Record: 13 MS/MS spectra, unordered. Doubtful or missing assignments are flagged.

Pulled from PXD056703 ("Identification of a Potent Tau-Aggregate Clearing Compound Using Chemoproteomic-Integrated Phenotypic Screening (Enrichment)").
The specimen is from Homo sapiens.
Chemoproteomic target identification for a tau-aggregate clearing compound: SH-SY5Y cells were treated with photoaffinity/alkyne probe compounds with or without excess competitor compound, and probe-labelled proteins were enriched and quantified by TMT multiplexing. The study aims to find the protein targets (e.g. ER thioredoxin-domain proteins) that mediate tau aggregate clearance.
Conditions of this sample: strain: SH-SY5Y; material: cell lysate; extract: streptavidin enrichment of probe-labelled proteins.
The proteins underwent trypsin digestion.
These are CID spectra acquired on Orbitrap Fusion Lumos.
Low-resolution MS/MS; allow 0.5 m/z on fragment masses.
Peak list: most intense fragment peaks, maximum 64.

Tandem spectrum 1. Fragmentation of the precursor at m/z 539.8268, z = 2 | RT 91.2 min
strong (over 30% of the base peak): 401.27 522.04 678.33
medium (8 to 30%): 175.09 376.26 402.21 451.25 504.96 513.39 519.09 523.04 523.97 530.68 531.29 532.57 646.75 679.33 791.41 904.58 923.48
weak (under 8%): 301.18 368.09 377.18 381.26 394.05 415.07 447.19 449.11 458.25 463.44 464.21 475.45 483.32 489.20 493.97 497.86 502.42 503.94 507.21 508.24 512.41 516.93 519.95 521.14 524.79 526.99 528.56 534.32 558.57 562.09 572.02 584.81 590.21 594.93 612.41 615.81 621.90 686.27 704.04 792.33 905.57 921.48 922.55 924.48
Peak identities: none
Ranked matches: unknown
Observed mass: 1077.639 Da

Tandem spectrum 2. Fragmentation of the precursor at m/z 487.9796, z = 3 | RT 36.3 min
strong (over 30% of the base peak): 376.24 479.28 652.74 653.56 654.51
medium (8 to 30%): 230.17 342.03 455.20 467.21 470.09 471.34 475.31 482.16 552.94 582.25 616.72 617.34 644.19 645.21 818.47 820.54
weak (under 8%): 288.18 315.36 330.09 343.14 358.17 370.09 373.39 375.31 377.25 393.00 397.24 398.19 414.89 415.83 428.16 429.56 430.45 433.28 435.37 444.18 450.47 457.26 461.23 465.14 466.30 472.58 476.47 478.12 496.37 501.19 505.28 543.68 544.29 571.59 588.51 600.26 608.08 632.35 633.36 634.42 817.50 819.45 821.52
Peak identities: 376.24 y1 +K(+229.16), 505.28 y2 +E, 552.94 y5 2+ +LEK(+229.16), 471.34 b3 +(+229.16)-GAL, 600.26 b4 +E, 479.28 b5 2+ +K(+229.16), 582.25 b4-H2O, 482.16 precursor-H2O 3+, 377.25 y1 isotope
Ranked matches: {"(+229.16)-GALEK(+229.16)EK(+229.16)": "very likely, 85%", "something unlisted": "long shot, 15%"}
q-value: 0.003; Observed mass: 1460.917 Da

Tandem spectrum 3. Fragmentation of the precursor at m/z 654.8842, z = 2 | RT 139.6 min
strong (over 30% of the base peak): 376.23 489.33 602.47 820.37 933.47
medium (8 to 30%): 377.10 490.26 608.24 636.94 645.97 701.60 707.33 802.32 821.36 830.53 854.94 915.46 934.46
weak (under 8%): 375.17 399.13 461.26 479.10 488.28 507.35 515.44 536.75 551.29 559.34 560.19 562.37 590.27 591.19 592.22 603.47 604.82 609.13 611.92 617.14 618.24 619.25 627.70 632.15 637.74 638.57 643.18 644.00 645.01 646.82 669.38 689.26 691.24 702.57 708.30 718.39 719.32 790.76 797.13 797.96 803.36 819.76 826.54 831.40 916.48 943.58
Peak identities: 376.23 y1 +K(+229.16), 489.33 y2 +L, 490.26 b2 +(+229.16)-EM, 618.24 b3 +Q, 820.37 b5 +TT, 933.47 b6 +L, 802.32 b5-H2O, 915.46 b6-H2O, 645.97 precursor-H2O 2+, 377.10 y1 isotope, 619.25 b3 isotope, 821.36 b5 isotope, 934.46 b6 isotope
Ranked matches: {"(+229.16)-EMQTTLK(+229.16)": "likely, 70%", "something unlisted": "long shot, 30%"}
Observed mass: 1307.754 Da

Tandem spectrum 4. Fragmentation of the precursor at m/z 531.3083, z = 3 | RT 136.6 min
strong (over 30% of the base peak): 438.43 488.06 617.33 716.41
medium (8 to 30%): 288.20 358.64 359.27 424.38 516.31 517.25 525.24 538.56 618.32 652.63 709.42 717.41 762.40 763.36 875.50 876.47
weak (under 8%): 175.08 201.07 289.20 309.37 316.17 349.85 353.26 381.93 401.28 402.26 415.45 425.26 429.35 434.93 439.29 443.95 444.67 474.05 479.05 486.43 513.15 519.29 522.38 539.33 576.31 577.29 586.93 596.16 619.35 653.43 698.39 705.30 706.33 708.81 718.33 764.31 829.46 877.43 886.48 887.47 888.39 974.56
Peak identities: none
Ranked matches: unidentified
Observed mass: 1590.903 Da

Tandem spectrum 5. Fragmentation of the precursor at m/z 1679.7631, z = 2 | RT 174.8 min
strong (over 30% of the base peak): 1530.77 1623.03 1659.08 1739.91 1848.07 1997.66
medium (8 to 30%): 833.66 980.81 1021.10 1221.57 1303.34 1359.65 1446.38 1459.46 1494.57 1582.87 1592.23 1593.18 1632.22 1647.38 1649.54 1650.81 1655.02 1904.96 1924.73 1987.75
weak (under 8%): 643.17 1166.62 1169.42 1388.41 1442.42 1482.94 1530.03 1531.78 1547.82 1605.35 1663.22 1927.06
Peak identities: none
Ranked matches: unassigned
Observed mass: 3357.512 Da

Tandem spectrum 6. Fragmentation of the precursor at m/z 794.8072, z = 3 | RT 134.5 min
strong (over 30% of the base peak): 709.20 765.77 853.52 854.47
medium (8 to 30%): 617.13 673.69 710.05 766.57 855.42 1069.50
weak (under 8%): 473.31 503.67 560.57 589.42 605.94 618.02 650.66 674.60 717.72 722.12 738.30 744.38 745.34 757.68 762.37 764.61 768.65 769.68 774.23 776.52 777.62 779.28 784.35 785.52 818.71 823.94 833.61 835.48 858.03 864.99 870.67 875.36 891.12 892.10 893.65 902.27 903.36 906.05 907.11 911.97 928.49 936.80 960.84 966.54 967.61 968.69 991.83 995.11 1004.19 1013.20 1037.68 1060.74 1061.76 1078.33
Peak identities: 853.52 y9, 966.54 y10 +L, 617.13 b11 2+, 673.69 b12 2+ +L, 709.20 b13 2+ +A, 765.77 b14 2+ +L, 1069.50 b21 2+, 835.48 y9-H2O, 854.47 y9 isotope
Ranked matches: {"(+229.16)-ALPPAQAGALLLALPPASPSAAR": "toss-up, 60%", "something unlisted": "toss-up, 40%"}
Observed mass: 2381.400 Da

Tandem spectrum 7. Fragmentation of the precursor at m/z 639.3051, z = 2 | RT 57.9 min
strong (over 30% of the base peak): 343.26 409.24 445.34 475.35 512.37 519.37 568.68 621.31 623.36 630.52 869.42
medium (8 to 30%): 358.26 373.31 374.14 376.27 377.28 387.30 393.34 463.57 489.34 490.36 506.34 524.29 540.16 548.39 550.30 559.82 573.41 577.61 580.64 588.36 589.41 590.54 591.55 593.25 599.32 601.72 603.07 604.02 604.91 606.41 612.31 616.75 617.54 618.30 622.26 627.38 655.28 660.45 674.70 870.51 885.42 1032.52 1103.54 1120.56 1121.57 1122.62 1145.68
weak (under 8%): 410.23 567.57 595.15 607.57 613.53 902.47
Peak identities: 409.24 y3 +YAR, 524.29 y4 +D, 655.28 y5 +M, 885.42 y7 +TE, 393.34 b1 +(+229.16)-Y, 623.36 b3 +TE, 869.42 b5 +MD, 1032.52 b6 +Y, 1103.54 b7 +A, 595.15 a3, 630.52 precursor-H2O 2+, 410.23 y3 isotope, 870.51 b5 isotope
Ranked matches: {"(+229.16)-YTEMDYAR": "very likely, 85%", "something unlisted": "long shot, 15%"}
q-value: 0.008; Observed mass: 1276.596 Da

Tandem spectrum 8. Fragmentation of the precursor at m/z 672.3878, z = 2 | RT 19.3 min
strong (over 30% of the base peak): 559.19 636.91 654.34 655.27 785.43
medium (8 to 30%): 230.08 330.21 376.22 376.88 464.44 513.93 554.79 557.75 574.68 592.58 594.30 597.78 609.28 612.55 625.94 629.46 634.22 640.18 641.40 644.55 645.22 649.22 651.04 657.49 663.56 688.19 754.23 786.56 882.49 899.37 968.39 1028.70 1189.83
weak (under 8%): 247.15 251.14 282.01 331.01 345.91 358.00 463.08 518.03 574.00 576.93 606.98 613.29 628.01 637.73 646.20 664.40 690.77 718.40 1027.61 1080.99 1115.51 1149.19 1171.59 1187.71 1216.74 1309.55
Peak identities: 376.22 y1 +K(+229.16), 463.08 y2 +S, 688.19 y4 +PQ, 785.43 y5 +P, 899.37 y6 +N, 1027.61 y7 +Q, 559.19 b3 +(+229.16)-SQN, 968.39 b7, 882.49 y6-NH3, 663.56 precursor-H2O 2+, 786.56 y5 isotope
Ranked matches: {"(+229.16)-SQNPPQSK(+229.16)": "likely, 80%", "something unlisted": "long shot, 20%"}
Observed mass: 1342.761 Da

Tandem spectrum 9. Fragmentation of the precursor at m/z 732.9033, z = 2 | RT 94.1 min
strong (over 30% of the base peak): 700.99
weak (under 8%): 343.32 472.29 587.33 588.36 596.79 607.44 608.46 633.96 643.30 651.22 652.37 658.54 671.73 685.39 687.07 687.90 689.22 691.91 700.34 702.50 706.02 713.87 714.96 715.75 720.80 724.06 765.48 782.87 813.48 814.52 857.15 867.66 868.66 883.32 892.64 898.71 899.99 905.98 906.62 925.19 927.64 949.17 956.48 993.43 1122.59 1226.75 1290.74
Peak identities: none
Ranked matches: none found
Observed mass: 1463.792 Da

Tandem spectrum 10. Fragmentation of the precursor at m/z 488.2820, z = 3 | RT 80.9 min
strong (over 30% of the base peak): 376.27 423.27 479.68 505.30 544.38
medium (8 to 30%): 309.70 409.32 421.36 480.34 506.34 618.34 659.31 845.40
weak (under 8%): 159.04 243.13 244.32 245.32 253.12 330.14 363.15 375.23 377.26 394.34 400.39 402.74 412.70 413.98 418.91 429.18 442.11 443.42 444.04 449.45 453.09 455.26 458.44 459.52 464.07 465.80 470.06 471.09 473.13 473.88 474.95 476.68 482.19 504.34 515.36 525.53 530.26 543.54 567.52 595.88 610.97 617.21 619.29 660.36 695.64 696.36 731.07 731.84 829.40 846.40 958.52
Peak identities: 376.27 y1 +K(+229.16), 505.30 y2 +E, 253.12 y2 2+, 618.34 y3 +L, 309.70 y3 2+, 402.74 y4 2+ +W, 530.26 b3 +(+229.16)-ATQ, 659.31 b4 +E, 330.14 b4 2+, 845.40 b5 +W, 423.27 b5 2+, 958.52 b6 +L, 479.68 b6 2+, 544.38 b7 2+ +E, 159.04 immonium W, 377.26 y1 isotope, 506.34 y2 isotope, 619.29 y3 isotope, 660.36 b4 isotope, 846.40 b5 isotope
Ranked matches: {"(+229.16)-ATQEWLEK(+229.16)": "very likely, 85%", "something unlisted": "long shot, 15%"}
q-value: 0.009; Observed mass: 1461.824 Da

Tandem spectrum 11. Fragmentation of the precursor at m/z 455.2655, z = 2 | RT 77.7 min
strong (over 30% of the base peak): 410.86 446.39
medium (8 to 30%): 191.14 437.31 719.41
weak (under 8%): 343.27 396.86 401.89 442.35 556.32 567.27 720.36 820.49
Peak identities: none
Ranked matches: no peptide assigned
Observed mass: 908.516 Da

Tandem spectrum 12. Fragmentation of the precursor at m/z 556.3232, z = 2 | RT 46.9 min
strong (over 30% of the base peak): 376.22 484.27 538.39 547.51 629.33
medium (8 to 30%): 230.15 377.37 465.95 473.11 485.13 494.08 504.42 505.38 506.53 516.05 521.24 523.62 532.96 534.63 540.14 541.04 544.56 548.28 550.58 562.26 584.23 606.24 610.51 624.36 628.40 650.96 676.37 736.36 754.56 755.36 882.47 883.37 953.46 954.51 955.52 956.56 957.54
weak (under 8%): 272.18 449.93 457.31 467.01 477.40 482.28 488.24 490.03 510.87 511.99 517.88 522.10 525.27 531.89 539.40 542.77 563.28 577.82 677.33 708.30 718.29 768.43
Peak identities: none
Ranked matches: unassigned
Observed mass: 1110.632 Da

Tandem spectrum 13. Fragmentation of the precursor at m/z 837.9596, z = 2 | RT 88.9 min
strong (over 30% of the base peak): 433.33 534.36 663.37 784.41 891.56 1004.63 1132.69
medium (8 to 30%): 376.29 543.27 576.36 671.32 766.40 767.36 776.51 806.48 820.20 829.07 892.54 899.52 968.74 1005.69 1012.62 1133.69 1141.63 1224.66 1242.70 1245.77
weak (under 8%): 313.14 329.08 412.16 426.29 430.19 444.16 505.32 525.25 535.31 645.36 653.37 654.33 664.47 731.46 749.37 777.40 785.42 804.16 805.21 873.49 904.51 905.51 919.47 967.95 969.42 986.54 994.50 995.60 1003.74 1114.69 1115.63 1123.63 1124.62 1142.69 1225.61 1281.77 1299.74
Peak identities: none
Ranked matches: unknown
Observed mass: 1673.905 Da